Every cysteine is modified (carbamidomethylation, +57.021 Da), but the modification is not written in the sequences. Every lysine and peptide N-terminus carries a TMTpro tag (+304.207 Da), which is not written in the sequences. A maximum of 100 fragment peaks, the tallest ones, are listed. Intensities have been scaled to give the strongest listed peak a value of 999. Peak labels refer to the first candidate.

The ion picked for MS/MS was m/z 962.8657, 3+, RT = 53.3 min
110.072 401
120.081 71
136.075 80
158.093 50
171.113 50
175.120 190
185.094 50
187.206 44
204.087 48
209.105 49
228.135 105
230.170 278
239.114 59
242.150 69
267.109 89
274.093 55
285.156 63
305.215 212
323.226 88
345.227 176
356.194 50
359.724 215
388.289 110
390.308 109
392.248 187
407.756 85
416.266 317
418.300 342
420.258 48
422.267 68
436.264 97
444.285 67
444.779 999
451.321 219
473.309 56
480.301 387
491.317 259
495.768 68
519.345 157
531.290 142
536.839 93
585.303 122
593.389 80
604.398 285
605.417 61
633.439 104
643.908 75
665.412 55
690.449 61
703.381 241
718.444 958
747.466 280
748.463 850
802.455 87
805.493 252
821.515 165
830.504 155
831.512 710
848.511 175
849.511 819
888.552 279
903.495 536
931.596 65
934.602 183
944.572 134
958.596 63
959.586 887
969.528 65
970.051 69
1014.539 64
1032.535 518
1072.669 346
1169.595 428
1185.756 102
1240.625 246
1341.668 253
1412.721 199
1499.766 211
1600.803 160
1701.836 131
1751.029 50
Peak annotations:
imm(H): 110.07
y1-NH3: 158.09
internal LG: 171.11
y1: 175.12
internal AH: 209.11
internal LN: 228.14
internal HE-CO: 239.11
internal LGA: 242.15
internal HE: 267.11
internal NLG: 285.16
tag ion: 305.22
y3: 345.23
internal NLGA: 356.19
b1: 392.25
b2-H2O: 473.31
b2: 491.32
y5: 531.29
y11 2+: 585.30
b3: 604.40
a4: 690.45
y7: 703.38
b4: 718.44
y8: 802.46
b6: 888.55
y9: 903.50
a7: 931.60
b7: 959.59
y10-H2O: 1014.54
y10: 1032.54
b8: 1072.67
y11: 1169.60
b9: 1185.76
y12: 1240.63
y13: 1341.67
y14: 1412.72
y15: 1499.77
y16: 1600.80
y17: 1701.84
Likeliest peptide: SVLNLGALLTTSATAHETVATGEGLR, probability 90%
Theoretical neutral mass: 2885.5783 Da
Precursor mass error: -1.0 ppm
Intensity explained: 50%
Bonds covered: 21 of 25
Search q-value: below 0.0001
From protein: Tripartite motif-containing protein 3 (Trim3, Q9R1R2)
Protein positions: 308-333
Neutral mass: 2885.575 Da
Order taken from the database: L5-G6, A20-T21, G22-E23, G24-L25

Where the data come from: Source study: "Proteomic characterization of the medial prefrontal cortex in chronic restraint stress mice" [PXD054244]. The sample was prepared from Mus musculus. Conditions of this sample: material: medial prefrontal cortex. Digestion of the proteins employed trypsin. Instrument: Orbitrap Fusion Lumos.